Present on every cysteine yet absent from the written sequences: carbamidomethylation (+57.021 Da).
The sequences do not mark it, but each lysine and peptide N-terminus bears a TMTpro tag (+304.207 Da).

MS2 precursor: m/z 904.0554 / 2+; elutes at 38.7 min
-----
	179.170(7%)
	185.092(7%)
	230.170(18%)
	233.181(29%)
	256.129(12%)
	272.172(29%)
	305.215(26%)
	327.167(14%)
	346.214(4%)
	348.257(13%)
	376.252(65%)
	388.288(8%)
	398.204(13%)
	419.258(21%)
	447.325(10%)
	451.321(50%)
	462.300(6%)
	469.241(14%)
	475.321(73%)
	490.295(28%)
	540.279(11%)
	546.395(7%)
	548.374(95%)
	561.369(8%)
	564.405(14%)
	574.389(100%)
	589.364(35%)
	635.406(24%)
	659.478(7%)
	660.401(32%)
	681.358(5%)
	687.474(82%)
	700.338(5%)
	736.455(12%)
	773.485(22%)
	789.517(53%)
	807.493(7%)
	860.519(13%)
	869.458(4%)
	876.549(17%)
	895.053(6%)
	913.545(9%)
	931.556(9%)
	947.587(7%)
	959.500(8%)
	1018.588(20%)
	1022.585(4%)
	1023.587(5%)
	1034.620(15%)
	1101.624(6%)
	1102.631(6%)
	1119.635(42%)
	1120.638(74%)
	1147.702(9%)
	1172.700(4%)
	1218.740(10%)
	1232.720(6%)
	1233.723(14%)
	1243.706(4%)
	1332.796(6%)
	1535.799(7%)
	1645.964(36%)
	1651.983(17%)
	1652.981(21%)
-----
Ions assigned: [(256.129, "internal ASP"), (305.215, "whole tag"), (419.258, "b1"), (451.321, "y1"), (462.300, "a2"), (490.295, "b2"), (546.395, "y2-H2O"), (561.369, "a3"), (564.405, "y2"), (589.364, "b3"), (660.401, "b4"), (773.485, "b5"), (789.517, "y4"), (860.519, "b6"), (876.549, "y5"), (895.053, "parent-H2O²⁺"), (913.545, "b7-H2O"), (931.556, "b7"), (947.587, "y6"), (1018.588, "b8"), (1034.620, "y7"), (1147.702, "y8"), (1218.740, "y9"), (1243.706, "b10")]
Best hit: NAVALSASPQLK (high, 99%)
Modified residues: only the fixed ones
Theoretical neutral mass: 1806.0860 Da
Explained intensity: 32%
Cleavages seen: 10 of 11
Protein: DNA topoisomerase 2-binding protein 1 (TOPBP1, Q92547)
Position in protein: 881-892
Measured neutral mass: 1806.096 Da

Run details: Species: Homo sapiens. Cells heated 3 min at 8 temperatures (41–63 °C), freeze-thaw lysis, soluble fraction digested with Lys-C/trypsin, TMTpro 16-plex labeled (two cell lines per set), HiRIEF fractionation (pI 3-10), nanoLC C18 on Q Exactive HF, DDA top5 HCD. Sample details: material: cells; health: childhood B cell precursor acute lymphoblastic leukemia; extract: soluble protein after heat treatment; fraction: 57. Digestion was done with trypsin. Instrument used: Q Exactive HF. Fragmentation used: HCD.